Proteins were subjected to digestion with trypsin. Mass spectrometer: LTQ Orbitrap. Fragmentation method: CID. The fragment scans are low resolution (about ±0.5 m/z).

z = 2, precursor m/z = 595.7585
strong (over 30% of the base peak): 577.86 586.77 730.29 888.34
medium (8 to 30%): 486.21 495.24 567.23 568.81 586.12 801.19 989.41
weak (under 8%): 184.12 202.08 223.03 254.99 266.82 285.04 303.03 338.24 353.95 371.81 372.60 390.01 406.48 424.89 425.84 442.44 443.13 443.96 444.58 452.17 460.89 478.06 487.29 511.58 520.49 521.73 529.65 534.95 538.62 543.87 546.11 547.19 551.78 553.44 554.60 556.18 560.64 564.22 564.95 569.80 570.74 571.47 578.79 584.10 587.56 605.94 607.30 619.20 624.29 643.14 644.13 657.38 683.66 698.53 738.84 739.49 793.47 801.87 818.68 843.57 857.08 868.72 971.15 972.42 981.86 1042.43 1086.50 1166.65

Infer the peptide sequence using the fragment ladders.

Precursor m/z = 595.7585, charge = 2+, neutral mass = 1189.502 Da.

y ladder as read from the C-terminus, with water plus a proton (19.018) as the base:
y2 338.24: +319.22 = a gap that may be R + Y (this step gives no order)
y3 452.17: +113.93 = N
y4 567.23: +115.06 = D
y5 730.29: +163.06 = Y
y6 801.19: +70.90 = A
y7 888.34: +87.15 = S
y8 989.41: +101.07 = T
Last y -> MH+ (whole peptide): 201.10 = a gap that may be N + S (this step gives no order)

Series: b; read from: N-terminus; start: a proton (1.007):
b2 202.08: +201.07 = a gap that may be N + S (this step gives no order)
b4 390.01: +187.93 = a gap that may be G + M, or S + T (this step gives no order)
b6 624.29: +234.28 = a gap that may be A + Y, or F + S, or H + P, or M(+15.99) + S (this step gives no order)

Partial sequence: <gap 201.07>TSAYDN<gap 319.22>.

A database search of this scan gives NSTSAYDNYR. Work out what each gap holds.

201.07 Da is NS, whose residues add up to 201.075.
319.22 Da is YR, whose residues add up to 319.164.
Peptide mass: 1189.500 Da (calculated).

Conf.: 99%
Fragment annotation: 888.34: y7, 730.29: y5, 586.77: p-H2O 2+, 989.41: y8, 801.19: y6, 486.21: y8-H2O 2+, 567.23: y4, 495.24: y8 2+, 202.08: b2, 624.29: b6, 285.04: b3-H2O, 452.17: y3, 338.24: y2, 443.13: b5-H2O, 390.01: b4